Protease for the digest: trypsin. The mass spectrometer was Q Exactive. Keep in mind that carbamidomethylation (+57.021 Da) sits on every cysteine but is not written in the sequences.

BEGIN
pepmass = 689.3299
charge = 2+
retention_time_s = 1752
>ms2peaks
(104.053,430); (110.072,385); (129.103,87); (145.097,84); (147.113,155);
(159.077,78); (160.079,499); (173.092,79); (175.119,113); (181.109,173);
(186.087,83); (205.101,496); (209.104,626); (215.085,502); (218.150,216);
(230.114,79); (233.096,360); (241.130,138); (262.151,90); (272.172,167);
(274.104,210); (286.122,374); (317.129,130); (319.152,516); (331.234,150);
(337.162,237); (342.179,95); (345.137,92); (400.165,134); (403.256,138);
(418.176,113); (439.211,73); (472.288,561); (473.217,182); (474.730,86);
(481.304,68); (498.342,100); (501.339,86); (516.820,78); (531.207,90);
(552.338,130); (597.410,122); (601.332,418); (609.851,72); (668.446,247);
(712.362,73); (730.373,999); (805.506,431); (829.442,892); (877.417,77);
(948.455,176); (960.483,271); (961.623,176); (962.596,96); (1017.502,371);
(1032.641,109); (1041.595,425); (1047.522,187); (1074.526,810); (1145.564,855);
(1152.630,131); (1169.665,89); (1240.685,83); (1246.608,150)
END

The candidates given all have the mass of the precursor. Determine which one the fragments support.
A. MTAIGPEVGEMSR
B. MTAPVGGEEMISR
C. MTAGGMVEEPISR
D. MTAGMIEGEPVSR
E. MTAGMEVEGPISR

MTAGGMVEEPISR, choice C.

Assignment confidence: almost certain
Fragment ions:
730.373  y6
829.442  y7
1145.564  y11
1074.526  y10
472.288  y4
215.085  b2-18
205.101  a2
104.053  immonium M
601.332  y5
286.122  b3-18
1017.502  y9
233.096  b2
960.483  y8
1246.608  y12
400.165  b5-18
317.129  internal AGGM
418.176  b5
175.119  y1
531.207  b6-18
262.151  y2
145.097  internal TA-28
186.087  internal AGG
230.114  internal TAG
173.092  internal TA
712.362  y6-18
Probable second peptide in the scan: HAQPNTLDAVLAK, 2+, precursor 689.38. Ions: y1 147.113, b2 209.104, y2 218.150, y3 331.234, b3 337.162, y5 501.339, b8 877.417, b9 948.455, y10 1041.595, b10 1047.522, y11 1169.665, y12 1240.685